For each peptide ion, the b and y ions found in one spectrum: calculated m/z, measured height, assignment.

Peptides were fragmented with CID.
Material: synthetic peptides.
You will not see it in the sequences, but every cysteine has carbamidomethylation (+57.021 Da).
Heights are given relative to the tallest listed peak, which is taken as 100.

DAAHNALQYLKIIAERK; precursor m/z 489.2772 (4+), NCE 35
631.385; I=100 [y10++]
567.356; I=59 [y9++]
580.247; I=29 [b6]
566.333; I=18 [y14+++]
669.862; I=18 [b12++]
503.294; I=16 [y4]
693.331; I=13 [b7]
347.169; I=13 [b7++]
378.573; I=8 [y9+++]
520.647; I=7 [y13+++]
421.259; I=7 [y10+++]
613.320; I=6 [b11++]
613.691; I=6 [y16+++]
411.199; I=6 [b8++]
729.462; I=6 [y6]
687.927; I=6 [y11++]
780.467; I=6 [y13++]
616.378; I=5 [y5]
603.332; I=5 [b16+++]
187.071; I=5 [b2]
432.257; I=5 [y3]
458.954; I=5 [y11+++]
429.282; I=4 [y7++]
290.627; I=4 [b6++]
821.390; I=4 [b8]
324.218; I=3 [y8+++]
303.214; I=3 [y2]
723.446; I=2 [y12++]
395.167; I=2 [b4]
826.444; I=2 [b15++]
365.235; I=2 [y6++]
1097.537; I=2 [b10]
509.210; I=2 [b5]
726.404; I=2 [b13++]
308.692; I=2 [y5++]
252.150; I=2 [y4++]
152.111; I=1 [y2++]
549.272; I=1 [b10++]
857.557; I=1 [y7]
984.453; I=1 [b9]
255.109; I=1 [b5++]
446.910; I=1 [b12+++]
258.108; I=1 [b3]
409.216; I=1 [b11+++]
508.284; I=1 [b14+++]
286.524; I=1 [y7+++]
492.730; I=1 [b9++]
551.298; I=1 [b15+++]
147.113; I=1 [y1]
970.641; I=1 [y8]
482.633; I=1 [y12+++]
761.922; I=1 [b14++]
1133.704; I=1 [y9]
848.996; I=1 [y14++]
1225.632; I=1 [b11]
198.087; I=1 [b4++]
216.632; I=1 [y3++]
206.131; I=1 [y5+++]
168.436; I=1 [y4+++]
920.034; I=1 [y16++]

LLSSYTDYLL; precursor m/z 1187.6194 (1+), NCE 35
1056.525; I=100 [b9]
943.441; I=68 [b8]
780.377; I=15 [b7]
1074.535; I=6 [y9]
665.350; I=5 [b6]
564.303; I=4 [b5]
874.419; I=4 [y7]
787.387; I=3 [y6]
624.324; I=3 [y5]
961.451; I=3 [y8]
408.249; I=1 [y3]
523.276; I=1 [y4]
401.239; I=1 [b4]

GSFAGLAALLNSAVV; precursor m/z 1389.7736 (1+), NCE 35
1272.695; I=100 [b14]
1173.626; I=23 [b13]
1102.589; I=9 [b12]
901.514; I=6 [b10]
788.430; I=6 [b9]
786.472; I=5 [y8]
1015.557; I=5 [b11]
1027.615; I=4 [y11]
675.346; I=3 [b8]
715.435; I=2 [y7]
1332.752; I=2 [y14]
970.593; I=2 [y10]
857.509; I=1 [y9]
1098.652; I=1 [y12]
602.351; I=1 [y6]
1245.720; I=1 [y13]
533.272; I=1 [b6]
489.267; I=1 [y5]
604.309; I=1 [b7]

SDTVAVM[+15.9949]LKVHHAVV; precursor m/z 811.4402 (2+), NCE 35
752.901; I=100 [b14++]
703.366; I=29 [b13++]
789.473; I=25 [y7]
1049.592; I=12 [y9]
667.848; I=11 [b12++]
562.310; I=11 [y5]
1197.630; I=10 [b11]
573.288; I=9 [b6]
425.251; I=8 [y4]
474.219; I=7 [b5]
710.411; I=6 [y13++]
1148.661; I=6 [y10]
661.378; I=5 [y6]
902.557; I=5 [y8]
1219.698; I=4 [y11]
525.300; I=4 [y9++]
1060.571; I=4 [b10]
403.182; I=4 [b4]
304.114; I=4 [b3]
659.887; I=3 [y12++]
833.407; I=3 [b8]
530.789; I=1 [b10++]
481.255; I=1 [b9++]
599.318; I=1 [b11++]
288.192; I=1 [y3]
395.240; I=1 [y7++]
1334.688; I=1 [b12]

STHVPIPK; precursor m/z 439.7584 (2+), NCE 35
345.719; I=100 [y6++]
244.166; I=32 [y2]
635.351; I=29 [b6]
454.302; I=29 [y4]
425.214; I=28 [b4]
553.371; I=24 [y5]
690.430; I=15 [y6]
326.146; I=14 [b3]
396.242; I=6 [y7++]
366.706; I=4 [b7++]
189.087; I=3 [b2]
732.404; I=2 [b7]
522.267; I=2 [b5]
147.113; I=2 [y1]
357.250; I=1 [y3]
277.189; I=1 [y5++]
791.477; I=1 [y7]
318.179; I=1 [b6++]

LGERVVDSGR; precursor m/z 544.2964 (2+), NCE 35
769.420; I=100 [b7]
319.172; I=78 [y3]
394.722; I=9 [y7++]
632.336; I=6 [y6]
175.119; I=5 [y1]
456.257; I=5 [b4]
913.474; I=4 [b9]
533.268; I=4 [y5]
434.199; I=4 [y4]
654.393; I=4 [b6]
487.754; I=2 [y9++]
856.452; I=1 [b8]
457.241; I=1 [b9++]
555.325; I=1 [b5]
459.244; I=1 [y8++]
428.730; I=1 [b8++]
232.140; I=1 [y2]
300.155; I=1 [b3]
267.138; I=1 [y5++]
385.214; I=1 [b7++]
171.113; I=1 [b2]
278.166; I=1 [b5++]
788.437; I=1 [y7]
917.480; I=1 [y8]
316.672; I=1 [y6++]
974.501; I=1 [y9]

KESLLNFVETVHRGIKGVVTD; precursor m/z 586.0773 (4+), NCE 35
705.889; I=100 [y13++]
755.423; I=41 [y14++]
736.755; I=28 [b20+++]
832.456; I=16 [b7]
828.957; I=14 [y15++]
685.388; I=13 [b6]
552.974; I=12 [y15+++]
641.367; I=12 [y12++]
731.430; I=11 [y7]
738.402; I=11 [y20+++]
541.309; I=10 [y10++]
416.732; I=9 [b7++]
571.345; I=7 [b5]
458.261; I=5 [b4]
885.979; I=5 [y16++]
503.951; I=5 [y14+++]
235.092; I=4 [y2]
695.388; I=3 [y19+++]
670.049; I=3 [b18+++]
470.928; I=3 [y13+++]
394.231; I=3 [y11+++]
394.729; I=3 [y8++]
466.266; I=3 [b8++]
466.586; I=3 [b12+++]
699.375; I=2 [b12++]
630.845; I=2 [b11++]
931.525; I=2 [b8]
590.844; I=2 [y11++]
590.988; I=2 [y16+++]
472.780; I=2 [y9++]
862.478; I=2 [b15++]
518.619; I=2 [b13+++]
575.321; I=1 [b15+++]
537.626; I=1 [b14+++]
618.019; I=1 [b16+++]
618.346; I=1 [y6]
343.198; I=1 [b6++]
628.683; I=1 [y17+++]
427.914; I=1 [y12+++]
926.526; I=1 [b16++]
666.377; I=1 [y18+++]
258.145; I=1 [b2]
490.251; I=1 [y5]
788.451; I=1 [y8]
942.521; I=1 [y17++]
361.209; I=1 [y10+++]
777.425; I=1 [b13++]
334.161; I=1 [y3]
286.176; I=1 [b5++]
345.177; I=1 [b3]
805.936; I=1 [b14++]
1060.567; I=1 [b9]
944.552; I=1 [y9]
433.229; I=1 [y4]
1042.579; I=1 [y19++]
999.063; I=1 [y18++]
1161.615; I=1 [b10]
173.092; I=1 [b3++]
1004.571; I=1 [b18++]
1260.683; I=1 [b11]
1081.611; I=1 [y10]
1410.770; I=1 [y13]
1180.680; I=1 [y11]
581.311; I=1 [b10++]

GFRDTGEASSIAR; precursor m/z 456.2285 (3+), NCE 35
446.230; I=100 [y9++]
446.272; I=100 [y4]
417.691; I=93 [b8++]
533.304; I=91 [y5]
577.273; I=72 [b5]
359.240; I=50 [y3]
382.172; I=39 [b7++]
763.337; I=36 [b7]
246.156; I=32 [y2]
604.341; I=29 [y6]
504.723; I=23 [b10++]
267.156; I=19 [y5++]
634.294; I=19 [b6]
302.674; I=16 [y6++]
834.374; I=13 [b8]
175.119; I=9 [y1]
561.265; I=8 [b11++]
503.744; I=7 [y10++]
596.783; I=6 [b12++]
361.198; I=5 [b3]
223.640; I=5 [y4++]
395.706; I=4 [y8++]
317.651; I=4 [b6++]
476.225; I=4 [b4]
367.196; I=3 [y7++]
581.794; I=3 [y11++]
205.097; I=3 [b2]
733.384; I=2 [y7]
655.328; I=2 [y12++]
921.406; I=1 [b9]
180.124; I=1 [y3++]
289.140; I=1 [b5++]
1008.438; I=1 [b10]
461.207; I=1 [b9++]
181.103; I=1 [b3++]
790.405; I=1 [y8]

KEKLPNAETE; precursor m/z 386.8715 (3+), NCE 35
506.277; I=100 [b9++]
455.753; I=36 [b8++]
378.151; I=32 [y3]
148.060; I=28 [y1]
515.756; I=18 [y9++]
249.108; I=9 [y2]
258.145; I=6 [b2]
355.713; I=4 [b6++]
451.235; I=3 [y8++]
499.324; I=3 [b4]
449.188; I=3 [y4]
391.232; I=2 [b7++]
250.166; I=1 [b4++]
781.457; I=1 [b7]
660.284; I=1 [y6]
563.231; I=1 [y5]
710.420; I=1 [b6]
386.240; I=1 [b3]
596.377; I=1 [b5]
773.368; I=1 [y7]

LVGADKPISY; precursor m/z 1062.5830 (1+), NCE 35
881.509; I=100 [b9]
584.340; I=96 [b6]
794.477; I=80 [b8]
850.430; I=66 [y8]
456.245; I=65 [b5]
607.345; I=50 [y5]
479.250; I=20 [y4]
722.372; I=19 [y6]
681.393; I=16 [b7]
793.409; I=10 [y7]
341.218; I=8 [b4]
949.499; I=5 [y9]
382.197; I=1 [y3]